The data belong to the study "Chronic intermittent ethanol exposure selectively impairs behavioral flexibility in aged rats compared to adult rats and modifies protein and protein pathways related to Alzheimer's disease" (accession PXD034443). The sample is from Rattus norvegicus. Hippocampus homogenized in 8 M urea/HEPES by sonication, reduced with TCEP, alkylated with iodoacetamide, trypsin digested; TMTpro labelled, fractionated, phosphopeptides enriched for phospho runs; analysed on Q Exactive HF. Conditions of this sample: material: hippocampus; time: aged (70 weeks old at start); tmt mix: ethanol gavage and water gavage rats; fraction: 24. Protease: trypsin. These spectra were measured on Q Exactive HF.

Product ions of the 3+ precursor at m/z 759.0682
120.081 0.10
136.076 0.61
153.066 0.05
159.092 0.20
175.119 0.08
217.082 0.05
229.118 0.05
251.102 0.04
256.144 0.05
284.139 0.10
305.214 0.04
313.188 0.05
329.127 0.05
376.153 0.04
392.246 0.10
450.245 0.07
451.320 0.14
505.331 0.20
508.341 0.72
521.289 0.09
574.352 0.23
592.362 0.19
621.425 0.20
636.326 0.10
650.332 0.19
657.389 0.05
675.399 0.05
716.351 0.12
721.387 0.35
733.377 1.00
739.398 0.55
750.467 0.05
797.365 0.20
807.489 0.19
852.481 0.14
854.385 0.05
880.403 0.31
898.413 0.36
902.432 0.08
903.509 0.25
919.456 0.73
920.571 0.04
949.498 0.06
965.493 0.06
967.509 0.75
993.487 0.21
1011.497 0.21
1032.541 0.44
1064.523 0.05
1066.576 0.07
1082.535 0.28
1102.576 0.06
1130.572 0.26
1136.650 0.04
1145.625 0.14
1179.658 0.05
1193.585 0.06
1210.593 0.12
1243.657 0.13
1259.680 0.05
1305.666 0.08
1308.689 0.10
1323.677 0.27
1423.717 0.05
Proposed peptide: (tmtpro)-SLSM(ox)IDYLIWPWFQR - 0.99
Molecular formula: C103[13C]7H160N22[15N]2O26S | Monoisotopic mass: 2274.1832 Da | Mass error: -0.2 ppm | Explained intensity: 64% | Protein's organism: Rattus norvegicus | Order taken from the database: F13-Q14
Marked peaks:
y5: 733.38
b6: 967.51
y6: 919.46
Y immonium: 136.08
b4: 739.40
y7: 1032.54
b4-H2O: 721.39
b7: 1130.57
b6-CH4SO: 903.51
b3-H2O: 574.35
b2: 505.33
W immonium: 159.09
b3: 592.36
y8: 1145.63
b5: 852.48
b8: 1243.66
y5-NH3: 716.35
F immonium: 120.08
b1: 392.25
y4: 636.33
y9: 1308.69
int WP: 284.14
y1: 175.12
y6-NH3: 902.43
b7-CH4SO: 1066.58
y3: 450.25
b6-H2O: 949.50
a7: 1102.58
int WP-CO: 256.14
y10: 1423.72
b4-CH4SO: 675.40
b8-CH4SO: 1179.66
int ID: 229.12
tag ion: 305.21
int M(ox)ID: 376.15